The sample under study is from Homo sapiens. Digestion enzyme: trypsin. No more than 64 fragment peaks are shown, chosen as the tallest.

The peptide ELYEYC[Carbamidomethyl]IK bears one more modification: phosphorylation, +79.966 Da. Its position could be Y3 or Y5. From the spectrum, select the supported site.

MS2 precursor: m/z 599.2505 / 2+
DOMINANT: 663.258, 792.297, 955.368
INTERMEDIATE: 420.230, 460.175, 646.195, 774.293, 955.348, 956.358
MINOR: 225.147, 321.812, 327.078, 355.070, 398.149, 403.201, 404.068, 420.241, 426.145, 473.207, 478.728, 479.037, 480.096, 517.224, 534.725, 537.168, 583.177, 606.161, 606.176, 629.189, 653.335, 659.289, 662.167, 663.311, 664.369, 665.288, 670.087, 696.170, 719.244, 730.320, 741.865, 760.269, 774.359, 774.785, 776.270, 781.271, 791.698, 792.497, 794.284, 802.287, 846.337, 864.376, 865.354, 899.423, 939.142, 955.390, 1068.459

Modification at Y5 explains y4 at 663.258 and y5 at 792.297; modification at Y3 does not. The site turns out to be Y5: ELYEY[Phospho]C[Carbamidomethyl]IK.

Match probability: 99%
Peak annotations: 420.230 y3, 663.258 y4, 792.297 y5, 955.368 y6, 1068.459 y7, 534.725 y7^2+, 403.201 y3-NH3, 774.293 y5-H2O, 517.224 b4-H2O, 760.269 b5-H2O, 404.068 Y[Phospho]C[Carbamidomethyl] internal, 646.195 EY[Phospho]C[Carbamidomethyl]I internal